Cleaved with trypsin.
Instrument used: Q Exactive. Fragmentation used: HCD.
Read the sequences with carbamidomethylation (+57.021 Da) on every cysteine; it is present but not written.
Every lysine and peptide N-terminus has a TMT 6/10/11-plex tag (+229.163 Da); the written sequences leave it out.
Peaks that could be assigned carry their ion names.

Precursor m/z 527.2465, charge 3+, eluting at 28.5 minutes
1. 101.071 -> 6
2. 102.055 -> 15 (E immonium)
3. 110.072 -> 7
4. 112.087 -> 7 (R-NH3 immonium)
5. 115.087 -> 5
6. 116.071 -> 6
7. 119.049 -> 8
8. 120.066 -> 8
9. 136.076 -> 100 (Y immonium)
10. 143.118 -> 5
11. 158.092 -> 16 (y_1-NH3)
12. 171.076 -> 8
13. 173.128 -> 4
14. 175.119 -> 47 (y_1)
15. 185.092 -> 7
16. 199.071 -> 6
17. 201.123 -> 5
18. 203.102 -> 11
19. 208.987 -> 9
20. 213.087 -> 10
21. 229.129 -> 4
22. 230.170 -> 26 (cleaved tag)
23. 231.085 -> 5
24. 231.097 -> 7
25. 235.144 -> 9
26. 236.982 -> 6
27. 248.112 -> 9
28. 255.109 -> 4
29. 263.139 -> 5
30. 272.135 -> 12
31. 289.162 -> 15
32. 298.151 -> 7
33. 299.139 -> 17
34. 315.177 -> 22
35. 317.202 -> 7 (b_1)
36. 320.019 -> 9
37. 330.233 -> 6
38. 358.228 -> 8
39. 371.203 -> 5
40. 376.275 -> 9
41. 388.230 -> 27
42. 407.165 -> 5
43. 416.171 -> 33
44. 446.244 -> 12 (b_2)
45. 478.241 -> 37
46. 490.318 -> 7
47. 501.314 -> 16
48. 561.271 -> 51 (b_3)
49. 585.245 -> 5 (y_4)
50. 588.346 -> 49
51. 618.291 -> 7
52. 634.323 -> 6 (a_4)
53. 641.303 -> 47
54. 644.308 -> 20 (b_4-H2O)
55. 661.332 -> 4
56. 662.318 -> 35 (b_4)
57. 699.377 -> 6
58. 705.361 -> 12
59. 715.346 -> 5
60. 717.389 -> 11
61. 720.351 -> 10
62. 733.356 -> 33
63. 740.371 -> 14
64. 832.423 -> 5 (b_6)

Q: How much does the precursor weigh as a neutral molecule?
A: Taking the proton mass 1.00728 off the m/z and then multiplying by 3 gives 1578.718 Da.

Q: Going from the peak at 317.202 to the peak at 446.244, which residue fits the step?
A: The gap comes to 129.042. The residue that fits is glutamate (E), residue mass 129.043.

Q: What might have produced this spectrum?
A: SEDTGIYYCSR 0.99

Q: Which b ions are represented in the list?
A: b1, b2, b3, b4 and b6.